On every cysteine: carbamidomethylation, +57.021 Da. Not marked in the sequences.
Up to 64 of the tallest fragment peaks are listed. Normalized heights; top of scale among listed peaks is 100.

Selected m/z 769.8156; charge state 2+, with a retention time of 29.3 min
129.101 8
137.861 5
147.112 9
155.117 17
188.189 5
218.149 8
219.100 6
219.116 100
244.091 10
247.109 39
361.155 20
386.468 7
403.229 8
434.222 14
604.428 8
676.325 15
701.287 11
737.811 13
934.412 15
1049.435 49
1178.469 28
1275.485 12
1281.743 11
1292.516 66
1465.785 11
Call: M(ox)VNEDEENQDTAK
Probability: 0.99
Modified residues: oxidation on M1 | Formula: C59H95N17O29S | Calculated mass: 1537.6202 Da | Mass error: -2.3 ppm | Backbone bonds with an ion: 8 of 12 | From protein: Nexilin (NEXN, Q0ZGT2) | Species: Homo sapiens | Order taken from the database: M1-V2, N8-Q9, D10-T11
Marked peaks:
129.101 8 y1-H2O
137.861 5 ?
147.112 9 y1
155.117 17 ?
188.189 5 ?
218.149 8 y2
219.100 6 ?
219.116 100 a2
244.091 10 int(NE)
247.109 39 b2
361.155 20 b3
386.468 7 ?
403.229 8 ?
434.222 14 y4
604.428 8 ?
676.325 15 y6
701.287 11 ?
737.811 13 parent-CH4SO++
934.412 15 y8
1049.435 49 y9
1178.469 28 y10
1275.485 12 y11-NH3
1281.743 11 ?
1292.516 66 y11
1465.785 11 ?

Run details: The biological material was derived from Homo sapiens. Method used for fragmentation: HCD.